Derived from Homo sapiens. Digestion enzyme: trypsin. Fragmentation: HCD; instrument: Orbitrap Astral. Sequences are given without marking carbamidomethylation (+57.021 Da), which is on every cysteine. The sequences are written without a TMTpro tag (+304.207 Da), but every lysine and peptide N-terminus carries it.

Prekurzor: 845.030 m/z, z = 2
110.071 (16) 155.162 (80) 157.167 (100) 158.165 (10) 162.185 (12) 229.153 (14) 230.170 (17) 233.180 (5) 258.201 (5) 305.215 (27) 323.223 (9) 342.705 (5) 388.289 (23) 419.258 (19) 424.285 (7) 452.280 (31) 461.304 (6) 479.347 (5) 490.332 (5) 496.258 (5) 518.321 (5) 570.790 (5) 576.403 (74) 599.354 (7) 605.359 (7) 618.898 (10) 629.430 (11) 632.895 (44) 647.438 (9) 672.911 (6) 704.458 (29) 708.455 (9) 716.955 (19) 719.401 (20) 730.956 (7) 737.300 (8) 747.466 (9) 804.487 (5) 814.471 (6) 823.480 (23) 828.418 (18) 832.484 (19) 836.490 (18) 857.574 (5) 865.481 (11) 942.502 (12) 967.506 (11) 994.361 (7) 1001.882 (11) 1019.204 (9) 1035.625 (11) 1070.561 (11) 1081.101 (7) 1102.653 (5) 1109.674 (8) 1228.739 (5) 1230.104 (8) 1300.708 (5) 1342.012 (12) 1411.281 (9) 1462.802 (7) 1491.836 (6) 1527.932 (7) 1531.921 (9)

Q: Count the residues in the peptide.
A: Residue count: 10.

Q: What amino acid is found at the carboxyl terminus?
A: That is leucine or isoleucine (L/I).

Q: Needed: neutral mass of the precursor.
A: The expression (m/z − 1.00728) × 2 evaluates to 1688.045 Da.

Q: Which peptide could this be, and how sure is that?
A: NVSNLKPVPL
Estimated probability: 99%

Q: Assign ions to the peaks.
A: 229.153: y2+, 305.215: cleaved tag, 419.258: b1+, 490.332: a2+, 518.321: b2+, 605.359: b3+, 632.895: b6++, 672.911: b7-NH3++, 719.401: b4+, 730.956: b8++, 804.487: a5+, 814.471: b5-H2O+, 832.484: b5+, 857.574: y5+